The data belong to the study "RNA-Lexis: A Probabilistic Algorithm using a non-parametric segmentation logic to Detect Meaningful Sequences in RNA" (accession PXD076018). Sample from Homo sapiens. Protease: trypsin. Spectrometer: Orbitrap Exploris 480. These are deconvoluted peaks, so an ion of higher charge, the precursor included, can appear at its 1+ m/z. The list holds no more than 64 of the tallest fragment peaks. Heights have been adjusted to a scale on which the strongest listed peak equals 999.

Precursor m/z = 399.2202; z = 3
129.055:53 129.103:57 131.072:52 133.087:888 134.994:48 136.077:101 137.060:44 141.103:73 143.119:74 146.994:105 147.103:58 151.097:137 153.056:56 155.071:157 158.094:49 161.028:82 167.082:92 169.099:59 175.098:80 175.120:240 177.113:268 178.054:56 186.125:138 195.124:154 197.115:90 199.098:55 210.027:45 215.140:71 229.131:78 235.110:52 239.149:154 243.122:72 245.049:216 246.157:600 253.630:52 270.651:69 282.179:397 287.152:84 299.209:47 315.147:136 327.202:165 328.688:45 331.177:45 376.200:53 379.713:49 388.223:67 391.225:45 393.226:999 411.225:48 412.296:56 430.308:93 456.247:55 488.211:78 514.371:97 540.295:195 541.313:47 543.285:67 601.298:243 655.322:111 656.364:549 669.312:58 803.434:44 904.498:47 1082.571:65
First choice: [Carbamidomethyl]-LKLEDFFAR
Match probability: 0.45
Lower-ranked matches: LK[Carbamidomethyl]LEDFFAR [0.45]
The doubt is over which residue is modified.
Observed mass: 1194.639 Da
Ion assignments, taking the likeliest candidate: b2-H2O^2+ = 141.10, a1 = 143.12, y1-NH3 = 158.09, y1 = 175.12, y3^2+ = 197.12, y2-NH3 = 229.13, y2 = 246.16, y4^2+ = 270.65, b2-NH3 = 282.18, b2 = 299.21, b5^2+ = 328.69, y3-NH3 = 376.20, y3 = 393.23, b3 = 412.30, y4 = 540.30, y5 = 655.32, b5 = 656.36, b6 = 803.43